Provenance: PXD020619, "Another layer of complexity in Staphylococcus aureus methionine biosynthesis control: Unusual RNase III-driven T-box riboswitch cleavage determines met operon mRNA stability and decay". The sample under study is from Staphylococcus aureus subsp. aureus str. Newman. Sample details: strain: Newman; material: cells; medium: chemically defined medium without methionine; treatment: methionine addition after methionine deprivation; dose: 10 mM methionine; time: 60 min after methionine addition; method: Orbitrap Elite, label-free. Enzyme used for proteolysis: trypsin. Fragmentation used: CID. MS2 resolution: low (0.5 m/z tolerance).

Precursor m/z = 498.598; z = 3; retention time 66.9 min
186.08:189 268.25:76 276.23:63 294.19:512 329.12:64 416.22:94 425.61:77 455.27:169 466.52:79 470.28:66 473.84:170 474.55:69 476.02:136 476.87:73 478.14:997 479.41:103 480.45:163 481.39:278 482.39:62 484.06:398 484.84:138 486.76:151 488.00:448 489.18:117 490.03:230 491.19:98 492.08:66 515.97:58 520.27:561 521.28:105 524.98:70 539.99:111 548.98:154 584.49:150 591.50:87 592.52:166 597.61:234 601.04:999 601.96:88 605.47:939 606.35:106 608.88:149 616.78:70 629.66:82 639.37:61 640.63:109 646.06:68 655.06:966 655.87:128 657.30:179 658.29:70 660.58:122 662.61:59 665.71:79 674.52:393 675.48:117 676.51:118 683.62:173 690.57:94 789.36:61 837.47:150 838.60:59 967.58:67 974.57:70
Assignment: [Carbamidomethyl]-KVLEFYHPEFK
Estimated probability: 0.65
Other possibilities: K[Carbamidomethyl]VLEFYHPEFK [0.25]
Same sequence; the site is what is uncertain.
Source protein: UPF0473 protein NWMN_1516 (NWMN_1516, A6QHF6)
Species: Staphylococcus aureus
Measured neutral mass: 1492.772 Da
Labelled peaks, assuming the first:
294.19 y2
520.27 y4
657.30 y5
967.58 y7
484.06 y7²⁺
548.98 y8²⁺
605.47 y9²⁺
655.06 y10²⁺
186.08 b1
837.47 b6
974.57 b7
488.00 b7²⁺
601.04 b9²⁺
674.52 b10²⁺
276.23 y2-H2O
639.37 y5-H2O
521.28 y4 13C
658.29 y5 13C
838.60 b6 13C